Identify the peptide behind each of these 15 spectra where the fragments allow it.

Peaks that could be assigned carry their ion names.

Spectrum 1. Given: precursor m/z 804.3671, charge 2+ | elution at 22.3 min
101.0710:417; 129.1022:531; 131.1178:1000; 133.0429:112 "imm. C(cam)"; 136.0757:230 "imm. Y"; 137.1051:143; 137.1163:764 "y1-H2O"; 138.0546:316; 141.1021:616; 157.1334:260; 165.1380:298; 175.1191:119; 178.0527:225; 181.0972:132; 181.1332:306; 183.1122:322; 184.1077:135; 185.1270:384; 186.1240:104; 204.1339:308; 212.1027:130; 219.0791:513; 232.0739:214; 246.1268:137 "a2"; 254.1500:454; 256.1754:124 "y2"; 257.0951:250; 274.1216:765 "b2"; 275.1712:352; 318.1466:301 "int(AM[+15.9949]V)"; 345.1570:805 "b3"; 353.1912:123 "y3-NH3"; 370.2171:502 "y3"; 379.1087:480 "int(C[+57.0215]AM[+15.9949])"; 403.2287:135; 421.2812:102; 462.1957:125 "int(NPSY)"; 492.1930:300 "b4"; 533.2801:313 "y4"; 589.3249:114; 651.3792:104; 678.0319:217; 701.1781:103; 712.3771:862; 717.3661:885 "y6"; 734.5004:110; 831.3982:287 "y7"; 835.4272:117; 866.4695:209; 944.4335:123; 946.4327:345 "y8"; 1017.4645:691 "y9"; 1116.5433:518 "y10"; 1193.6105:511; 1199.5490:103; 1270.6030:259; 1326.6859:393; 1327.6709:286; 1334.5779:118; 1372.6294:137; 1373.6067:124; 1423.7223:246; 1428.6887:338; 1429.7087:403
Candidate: LC[+57.0215]AM[+15.9949]VADNPSYNTK[+8.0142]
Confidence in the match: 0.99

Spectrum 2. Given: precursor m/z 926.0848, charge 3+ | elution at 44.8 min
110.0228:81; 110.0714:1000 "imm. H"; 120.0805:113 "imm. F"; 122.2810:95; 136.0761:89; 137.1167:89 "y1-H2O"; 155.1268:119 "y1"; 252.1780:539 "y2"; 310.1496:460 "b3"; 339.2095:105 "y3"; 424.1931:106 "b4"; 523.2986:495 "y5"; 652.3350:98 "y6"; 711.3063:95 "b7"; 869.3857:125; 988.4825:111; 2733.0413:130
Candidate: TAHNSEAADLEESFNEHELEPSSPK[+8.0142]
Confidence in the match: 0.90

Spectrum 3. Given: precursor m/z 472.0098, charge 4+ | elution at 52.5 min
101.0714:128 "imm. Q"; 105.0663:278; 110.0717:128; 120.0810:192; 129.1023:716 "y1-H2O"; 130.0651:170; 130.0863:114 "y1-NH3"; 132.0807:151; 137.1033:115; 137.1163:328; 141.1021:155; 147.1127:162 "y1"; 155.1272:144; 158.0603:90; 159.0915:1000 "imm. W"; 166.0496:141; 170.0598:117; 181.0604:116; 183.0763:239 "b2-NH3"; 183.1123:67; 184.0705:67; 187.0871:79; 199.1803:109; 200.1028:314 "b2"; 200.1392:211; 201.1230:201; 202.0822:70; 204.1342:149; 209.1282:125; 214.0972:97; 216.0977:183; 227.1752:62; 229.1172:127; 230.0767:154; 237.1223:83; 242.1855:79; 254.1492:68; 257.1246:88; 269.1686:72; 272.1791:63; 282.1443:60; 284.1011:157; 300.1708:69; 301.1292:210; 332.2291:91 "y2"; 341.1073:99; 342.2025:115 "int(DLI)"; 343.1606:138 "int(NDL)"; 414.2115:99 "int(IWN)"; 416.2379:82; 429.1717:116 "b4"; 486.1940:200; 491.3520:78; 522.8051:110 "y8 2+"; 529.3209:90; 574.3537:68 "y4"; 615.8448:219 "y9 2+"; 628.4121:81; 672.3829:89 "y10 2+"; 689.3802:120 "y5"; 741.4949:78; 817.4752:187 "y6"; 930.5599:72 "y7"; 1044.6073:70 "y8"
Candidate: AQNDLIWNIKDELK[+57.0215]K
Confidence in the match: 0.70
Close rivals: AQNDLIWNIKDE[+57.0215]LKK - 0.05

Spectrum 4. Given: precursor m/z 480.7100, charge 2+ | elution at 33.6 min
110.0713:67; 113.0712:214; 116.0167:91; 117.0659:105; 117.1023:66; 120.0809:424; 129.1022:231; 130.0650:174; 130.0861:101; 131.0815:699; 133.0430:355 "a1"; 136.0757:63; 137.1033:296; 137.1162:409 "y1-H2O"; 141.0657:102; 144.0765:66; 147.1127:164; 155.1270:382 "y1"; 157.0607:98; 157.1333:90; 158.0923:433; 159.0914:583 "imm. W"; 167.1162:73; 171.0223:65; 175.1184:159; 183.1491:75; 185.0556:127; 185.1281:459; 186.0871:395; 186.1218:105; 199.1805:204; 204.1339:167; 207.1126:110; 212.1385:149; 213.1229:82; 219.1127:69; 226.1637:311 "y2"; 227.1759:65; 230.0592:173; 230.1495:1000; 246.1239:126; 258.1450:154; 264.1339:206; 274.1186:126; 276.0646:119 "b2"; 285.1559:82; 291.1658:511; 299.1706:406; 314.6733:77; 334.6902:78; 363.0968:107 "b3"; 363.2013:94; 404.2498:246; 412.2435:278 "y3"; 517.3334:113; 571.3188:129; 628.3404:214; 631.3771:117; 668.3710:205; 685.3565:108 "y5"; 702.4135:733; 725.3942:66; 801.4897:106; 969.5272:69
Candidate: C[+57.0215]DSWWAK[+8.0142]
Confidence in the match: 0.65

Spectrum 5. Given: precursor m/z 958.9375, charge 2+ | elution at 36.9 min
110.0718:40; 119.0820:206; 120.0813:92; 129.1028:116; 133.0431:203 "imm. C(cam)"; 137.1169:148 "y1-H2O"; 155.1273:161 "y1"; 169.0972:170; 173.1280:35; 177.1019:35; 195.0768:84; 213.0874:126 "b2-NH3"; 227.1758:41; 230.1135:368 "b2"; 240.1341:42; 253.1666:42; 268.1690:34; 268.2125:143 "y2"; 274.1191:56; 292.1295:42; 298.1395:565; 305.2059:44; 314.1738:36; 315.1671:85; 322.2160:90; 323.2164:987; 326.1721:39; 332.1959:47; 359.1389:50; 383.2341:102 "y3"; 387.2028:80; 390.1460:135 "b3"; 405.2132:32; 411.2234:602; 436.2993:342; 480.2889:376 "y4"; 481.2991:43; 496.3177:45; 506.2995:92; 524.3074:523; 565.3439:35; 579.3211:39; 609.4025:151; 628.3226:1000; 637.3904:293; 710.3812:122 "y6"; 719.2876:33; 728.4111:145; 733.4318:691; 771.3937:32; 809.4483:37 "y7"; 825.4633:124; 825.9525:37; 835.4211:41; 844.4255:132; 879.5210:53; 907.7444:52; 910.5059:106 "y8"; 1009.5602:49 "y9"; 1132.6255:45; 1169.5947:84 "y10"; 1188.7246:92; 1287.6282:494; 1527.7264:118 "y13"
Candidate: TQC[+57.0215]PTC[+57.0215]C[+57.0215]VTVTEPDLK[+8.0142]
Confidence in the match: 0.99

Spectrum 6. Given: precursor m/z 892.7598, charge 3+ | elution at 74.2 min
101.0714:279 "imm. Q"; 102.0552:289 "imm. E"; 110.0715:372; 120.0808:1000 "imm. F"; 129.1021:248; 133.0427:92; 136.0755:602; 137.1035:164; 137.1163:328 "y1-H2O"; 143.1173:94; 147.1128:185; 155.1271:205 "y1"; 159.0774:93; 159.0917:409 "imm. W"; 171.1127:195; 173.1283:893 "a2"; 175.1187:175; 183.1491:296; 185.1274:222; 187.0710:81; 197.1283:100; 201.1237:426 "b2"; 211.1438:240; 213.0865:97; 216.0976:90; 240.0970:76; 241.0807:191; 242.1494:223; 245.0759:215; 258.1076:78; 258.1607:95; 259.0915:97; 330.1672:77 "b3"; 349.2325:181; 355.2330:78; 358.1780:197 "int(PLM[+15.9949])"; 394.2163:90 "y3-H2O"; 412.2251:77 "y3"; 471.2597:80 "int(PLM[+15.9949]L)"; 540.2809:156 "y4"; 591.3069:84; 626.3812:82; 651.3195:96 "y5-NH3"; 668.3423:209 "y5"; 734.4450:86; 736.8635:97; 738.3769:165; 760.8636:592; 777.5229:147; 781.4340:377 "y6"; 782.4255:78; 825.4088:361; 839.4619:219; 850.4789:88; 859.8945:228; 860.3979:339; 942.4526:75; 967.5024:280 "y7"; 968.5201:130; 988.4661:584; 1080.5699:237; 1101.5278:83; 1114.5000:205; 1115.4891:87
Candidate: TVEEEESNFSSPLM[+15.9949]LWLQQEQK[+8.0142]
Confidence in the match: 0.90

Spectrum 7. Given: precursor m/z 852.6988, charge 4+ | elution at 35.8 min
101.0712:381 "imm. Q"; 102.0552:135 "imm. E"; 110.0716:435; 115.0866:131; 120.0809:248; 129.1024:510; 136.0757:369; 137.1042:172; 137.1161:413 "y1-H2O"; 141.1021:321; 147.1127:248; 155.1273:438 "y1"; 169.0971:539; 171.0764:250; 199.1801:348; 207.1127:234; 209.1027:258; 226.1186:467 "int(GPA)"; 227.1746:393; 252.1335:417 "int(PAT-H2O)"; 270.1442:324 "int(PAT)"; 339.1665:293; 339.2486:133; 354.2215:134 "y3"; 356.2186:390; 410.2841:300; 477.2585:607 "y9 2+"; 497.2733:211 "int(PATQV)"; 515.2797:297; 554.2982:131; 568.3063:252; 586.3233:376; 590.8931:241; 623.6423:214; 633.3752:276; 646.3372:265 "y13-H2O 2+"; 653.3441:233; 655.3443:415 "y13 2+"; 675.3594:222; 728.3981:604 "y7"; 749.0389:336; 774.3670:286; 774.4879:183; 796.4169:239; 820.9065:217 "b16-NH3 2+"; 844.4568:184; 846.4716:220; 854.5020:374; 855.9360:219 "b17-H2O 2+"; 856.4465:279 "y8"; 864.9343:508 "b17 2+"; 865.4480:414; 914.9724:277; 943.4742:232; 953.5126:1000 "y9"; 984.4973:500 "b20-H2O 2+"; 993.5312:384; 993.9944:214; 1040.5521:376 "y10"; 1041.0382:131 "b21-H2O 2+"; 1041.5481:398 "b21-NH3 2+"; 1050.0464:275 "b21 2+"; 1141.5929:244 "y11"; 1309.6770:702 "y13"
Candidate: ISDGK[+8.0142]K[+8.0142]QEGPATQVDSAVGTLPATSPQSTSVQAK[+8.0142]
Confidence in the match: 0.90

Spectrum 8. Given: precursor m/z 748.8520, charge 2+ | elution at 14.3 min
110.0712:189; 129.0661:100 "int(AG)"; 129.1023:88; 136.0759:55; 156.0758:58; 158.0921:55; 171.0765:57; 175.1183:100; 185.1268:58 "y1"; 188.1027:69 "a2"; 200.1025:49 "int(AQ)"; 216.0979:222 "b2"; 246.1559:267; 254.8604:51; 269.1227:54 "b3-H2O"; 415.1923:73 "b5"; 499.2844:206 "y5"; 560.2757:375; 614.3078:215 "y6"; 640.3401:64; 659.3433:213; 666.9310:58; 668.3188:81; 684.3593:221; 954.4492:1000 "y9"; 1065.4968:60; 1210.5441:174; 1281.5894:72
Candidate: NTAGAQPQDDSIGGR[+10.0083]
Confidence in the match: 0.90

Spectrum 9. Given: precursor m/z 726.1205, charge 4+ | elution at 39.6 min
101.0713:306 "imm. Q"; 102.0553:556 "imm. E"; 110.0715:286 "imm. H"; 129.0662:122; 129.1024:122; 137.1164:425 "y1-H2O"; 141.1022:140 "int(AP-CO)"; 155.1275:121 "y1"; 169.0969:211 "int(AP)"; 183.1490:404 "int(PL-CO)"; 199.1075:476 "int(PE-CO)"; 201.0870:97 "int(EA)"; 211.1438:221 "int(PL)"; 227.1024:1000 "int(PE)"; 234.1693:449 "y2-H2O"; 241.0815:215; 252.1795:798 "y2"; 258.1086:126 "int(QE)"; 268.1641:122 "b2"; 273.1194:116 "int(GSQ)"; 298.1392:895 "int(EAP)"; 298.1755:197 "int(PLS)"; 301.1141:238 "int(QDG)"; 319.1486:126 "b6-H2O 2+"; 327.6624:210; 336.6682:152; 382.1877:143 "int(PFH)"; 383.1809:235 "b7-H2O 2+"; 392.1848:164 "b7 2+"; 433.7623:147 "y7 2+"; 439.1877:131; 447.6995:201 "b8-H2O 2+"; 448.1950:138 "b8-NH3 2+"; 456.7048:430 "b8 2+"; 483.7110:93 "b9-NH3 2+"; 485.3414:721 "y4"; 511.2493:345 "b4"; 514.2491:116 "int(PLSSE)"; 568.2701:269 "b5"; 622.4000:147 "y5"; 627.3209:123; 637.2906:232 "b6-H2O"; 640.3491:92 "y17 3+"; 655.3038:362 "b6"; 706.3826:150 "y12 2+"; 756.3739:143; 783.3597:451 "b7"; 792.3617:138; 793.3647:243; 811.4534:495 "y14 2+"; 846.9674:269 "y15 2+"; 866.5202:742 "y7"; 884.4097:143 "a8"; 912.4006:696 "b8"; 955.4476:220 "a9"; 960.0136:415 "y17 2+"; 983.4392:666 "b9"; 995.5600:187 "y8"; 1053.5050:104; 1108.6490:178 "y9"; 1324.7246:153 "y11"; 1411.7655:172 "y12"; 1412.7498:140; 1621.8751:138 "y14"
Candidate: TR[+10.0083]QDGSQEAPEAPLSSELEPFHPK[+8.0142]PK[+8.0142]
Confidence in the match: 0.99

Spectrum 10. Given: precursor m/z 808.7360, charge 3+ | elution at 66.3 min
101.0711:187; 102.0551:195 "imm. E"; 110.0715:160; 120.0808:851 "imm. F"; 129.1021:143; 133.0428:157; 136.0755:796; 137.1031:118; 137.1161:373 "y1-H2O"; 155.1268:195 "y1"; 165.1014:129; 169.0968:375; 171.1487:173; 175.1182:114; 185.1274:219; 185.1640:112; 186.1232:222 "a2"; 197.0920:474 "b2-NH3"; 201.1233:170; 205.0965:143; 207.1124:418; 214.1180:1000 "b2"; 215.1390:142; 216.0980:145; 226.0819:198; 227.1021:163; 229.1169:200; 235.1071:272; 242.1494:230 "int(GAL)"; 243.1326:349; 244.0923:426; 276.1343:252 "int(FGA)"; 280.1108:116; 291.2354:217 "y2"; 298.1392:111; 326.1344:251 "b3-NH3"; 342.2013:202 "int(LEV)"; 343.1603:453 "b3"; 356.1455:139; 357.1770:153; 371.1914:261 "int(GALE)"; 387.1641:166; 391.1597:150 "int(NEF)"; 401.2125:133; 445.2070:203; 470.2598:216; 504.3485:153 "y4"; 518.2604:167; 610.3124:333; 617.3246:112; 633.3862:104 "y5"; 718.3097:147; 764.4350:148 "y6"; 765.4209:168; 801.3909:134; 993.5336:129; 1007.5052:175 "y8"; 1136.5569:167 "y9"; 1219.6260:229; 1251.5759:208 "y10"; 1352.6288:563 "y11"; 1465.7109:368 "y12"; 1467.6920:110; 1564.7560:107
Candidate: VNEFGALEVITDENEMENVK[+8.0142]K[+8.0142]
Confidence in the match: 0.99

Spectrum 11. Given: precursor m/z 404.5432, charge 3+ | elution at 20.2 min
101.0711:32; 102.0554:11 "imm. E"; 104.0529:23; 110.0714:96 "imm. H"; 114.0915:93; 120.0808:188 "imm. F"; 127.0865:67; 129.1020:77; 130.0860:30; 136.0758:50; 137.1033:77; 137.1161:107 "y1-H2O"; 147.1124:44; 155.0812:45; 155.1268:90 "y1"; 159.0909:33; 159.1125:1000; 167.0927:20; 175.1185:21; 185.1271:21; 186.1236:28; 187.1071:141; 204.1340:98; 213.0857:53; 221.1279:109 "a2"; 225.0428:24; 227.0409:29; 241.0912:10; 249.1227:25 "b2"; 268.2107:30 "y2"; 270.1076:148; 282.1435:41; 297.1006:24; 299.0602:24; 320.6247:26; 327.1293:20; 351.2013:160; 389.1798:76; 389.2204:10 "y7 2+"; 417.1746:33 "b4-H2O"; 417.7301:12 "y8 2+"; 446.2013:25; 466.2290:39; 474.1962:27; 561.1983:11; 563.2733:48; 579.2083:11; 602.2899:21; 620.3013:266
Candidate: TFEGHDASVLK[+8.0142]
Confidence in the match: 0.70

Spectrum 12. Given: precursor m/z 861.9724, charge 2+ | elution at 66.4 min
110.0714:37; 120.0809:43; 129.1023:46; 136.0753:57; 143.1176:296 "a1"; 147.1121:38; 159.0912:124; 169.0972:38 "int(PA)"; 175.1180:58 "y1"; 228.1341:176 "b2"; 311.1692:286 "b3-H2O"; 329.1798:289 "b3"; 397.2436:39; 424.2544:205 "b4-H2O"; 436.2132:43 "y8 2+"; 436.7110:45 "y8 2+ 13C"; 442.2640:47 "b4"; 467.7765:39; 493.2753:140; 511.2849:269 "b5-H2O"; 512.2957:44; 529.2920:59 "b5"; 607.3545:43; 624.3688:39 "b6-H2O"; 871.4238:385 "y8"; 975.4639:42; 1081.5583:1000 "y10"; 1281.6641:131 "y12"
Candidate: [+57.0215]-LGTLSLPLPPAQTSDR
Confidence in the match: 0.35

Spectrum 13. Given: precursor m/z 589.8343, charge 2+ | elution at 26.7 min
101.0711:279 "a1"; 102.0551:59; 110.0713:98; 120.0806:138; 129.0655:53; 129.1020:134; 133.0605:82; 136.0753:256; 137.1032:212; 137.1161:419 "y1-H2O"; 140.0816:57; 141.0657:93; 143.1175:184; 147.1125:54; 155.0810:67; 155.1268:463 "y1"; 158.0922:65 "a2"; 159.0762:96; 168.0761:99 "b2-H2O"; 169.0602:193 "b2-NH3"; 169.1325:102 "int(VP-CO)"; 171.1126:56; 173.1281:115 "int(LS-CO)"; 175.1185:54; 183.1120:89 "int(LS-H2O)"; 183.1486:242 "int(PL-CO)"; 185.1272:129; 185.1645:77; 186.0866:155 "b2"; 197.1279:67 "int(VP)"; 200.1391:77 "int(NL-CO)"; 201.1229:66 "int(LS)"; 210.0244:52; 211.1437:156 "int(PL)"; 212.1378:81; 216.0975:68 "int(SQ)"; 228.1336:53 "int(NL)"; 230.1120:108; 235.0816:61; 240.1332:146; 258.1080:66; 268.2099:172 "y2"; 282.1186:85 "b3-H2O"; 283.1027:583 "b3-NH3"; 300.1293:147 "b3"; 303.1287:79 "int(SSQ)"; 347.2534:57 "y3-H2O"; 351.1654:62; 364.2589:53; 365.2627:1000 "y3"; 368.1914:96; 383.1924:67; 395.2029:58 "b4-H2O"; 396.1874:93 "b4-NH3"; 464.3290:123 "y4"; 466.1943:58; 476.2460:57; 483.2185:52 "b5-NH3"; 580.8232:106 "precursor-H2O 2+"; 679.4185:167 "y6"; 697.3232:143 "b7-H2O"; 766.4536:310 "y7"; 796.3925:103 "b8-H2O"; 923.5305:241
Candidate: QGNLSSQVPLK[+8.0142]
Confidence in the match: 0.99

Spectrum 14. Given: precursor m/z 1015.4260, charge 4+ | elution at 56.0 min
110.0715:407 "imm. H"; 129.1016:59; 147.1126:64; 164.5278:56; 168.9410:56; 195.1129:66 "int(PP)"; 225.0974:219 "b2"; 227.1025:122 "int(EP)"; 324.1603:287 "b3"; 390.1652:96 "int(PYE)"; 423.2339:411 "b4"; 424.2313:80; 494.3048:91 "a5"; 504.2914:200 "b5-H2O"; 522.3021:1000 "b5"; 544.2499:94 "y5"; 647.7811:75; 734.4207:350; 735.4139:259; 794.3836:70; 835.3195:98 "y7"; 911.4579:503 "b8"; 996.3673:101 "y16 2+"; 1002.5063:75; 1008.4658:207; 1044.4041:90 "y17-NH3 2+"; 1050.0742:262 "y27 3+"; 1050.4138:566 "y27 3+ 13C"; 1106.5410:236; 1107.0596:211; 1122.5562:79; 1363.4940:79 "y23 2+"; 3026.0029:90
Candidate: HSVVVPYEPPEVGSDC[+57.0215]TTIHYNYMC[+57.0215]NSSC[+57.0215]MGGMNR[+10.0083]
Confidence in the match: 0.90

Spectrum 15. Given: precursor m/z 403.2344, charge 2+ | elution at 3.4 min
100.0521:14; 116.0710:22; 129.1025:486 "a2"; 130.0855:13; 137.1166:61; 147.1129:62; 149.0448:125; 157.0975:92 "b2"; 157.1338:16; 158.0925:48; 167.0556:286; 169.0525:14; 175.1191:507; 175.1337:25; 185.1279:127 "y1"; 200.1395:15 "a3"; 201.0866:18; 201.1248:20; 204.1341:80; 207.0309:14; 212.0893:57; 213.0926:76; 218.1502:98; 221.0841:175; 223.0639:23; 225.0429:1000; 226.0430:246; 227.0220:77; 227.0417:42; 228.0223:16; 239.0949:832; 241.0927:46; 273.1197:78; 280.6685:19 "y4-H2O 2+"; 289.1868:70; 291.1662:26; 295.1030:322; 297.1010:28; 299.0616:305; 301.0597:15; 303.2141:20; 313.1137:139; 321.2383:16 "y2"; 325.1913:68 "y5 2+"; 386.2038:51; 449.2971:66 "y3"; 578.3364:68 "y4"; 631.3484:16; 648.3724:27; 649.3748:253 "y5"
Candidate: GVAEQK[+8.0142]R[+10.0083]
Confidence in the match: 0.65

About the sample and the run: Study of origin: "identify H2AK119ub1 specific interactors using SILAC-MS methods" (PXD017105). The sample originates from Homo sapiens. Recorded for this sample: strain: HEK293T; material: nuclear extract pull-down; extract: mononucleosome pull-down, in-gel digest; bait: H2AK119ub1 mononucleosome and unmodified H2A mononucleosome mixed. Digestion was done with trypsin. Acquisition details: instrument Q Exactive, fragmentation HCD.